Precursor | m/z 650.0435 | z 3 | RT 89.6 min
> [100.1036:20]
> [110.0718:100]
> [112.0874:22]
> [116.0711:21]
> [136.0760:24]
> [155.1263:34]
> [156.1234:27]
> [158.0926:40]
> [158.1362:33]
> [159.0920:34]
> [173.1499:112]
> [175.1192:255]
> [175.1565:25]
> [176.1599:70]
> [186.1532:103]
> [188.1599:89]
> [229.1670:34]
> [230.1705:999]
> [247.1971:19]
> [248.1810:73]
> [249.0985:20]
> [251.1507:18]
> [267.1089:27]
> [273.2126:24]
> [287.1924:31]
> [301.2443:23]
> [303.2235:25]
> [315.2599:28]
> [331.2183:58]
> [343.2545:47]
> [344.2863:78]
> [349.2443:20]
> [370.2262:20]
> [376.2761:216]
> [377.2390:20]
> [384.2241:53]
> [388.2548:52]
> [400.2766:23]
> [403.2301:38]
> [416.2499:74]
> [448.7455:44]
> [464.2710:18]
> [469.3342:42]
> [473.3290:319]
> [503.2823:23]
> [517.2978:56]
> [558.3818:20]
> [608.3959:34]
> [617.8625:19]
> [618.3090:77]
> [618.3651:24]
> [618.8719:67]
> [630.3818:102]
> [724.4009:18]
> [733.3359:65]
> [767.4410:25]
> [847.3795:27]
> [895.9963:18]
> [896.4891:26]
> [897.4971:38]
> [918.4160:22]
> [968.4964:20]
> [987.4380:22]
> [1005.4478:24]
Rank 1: (+229.16)-WSDDNASIK(+229.16)PK(+229.16) [firm]
Formula: C79[13C]12H145N18[15N]3O25; Precursor mass error: +2.7 ppm; Intensity explained: 48%; Bonds covered: 9 of 10; From protein: ADF-H domain-containing protein (EMIHUDRAFT_73627, R1CU69); Species: Emiliania huxleyi; Precursor neutral mass: 1947.109 Da; Cleavage: one end was not made by the enzyme; Residues whose order the peaks leave open: I8-K9
Fragment ions:
376.2761  y1
473.3290  y2
608.3959  y7^2
416.2499  b1
503.2823  b2
618.3090  b3
733.3359  b4
847.3795  b5
918.4160  b6
1005.4478  b7
987.4380  b7-H2O
388.2548  a1
558.3818  internal SIK(+229.16)
159.0920  Imm-W
230.1705  cleaved tag

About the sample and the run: The sample comes from Emiliania huxleyi. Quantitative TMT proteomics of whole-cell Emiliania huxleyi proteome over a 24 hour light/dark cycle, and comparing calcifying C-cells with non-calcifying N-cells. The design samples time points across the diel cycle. enzyme=trypsin. The fragmentation method was HCD, and the measurements were made on Q Exactive HF.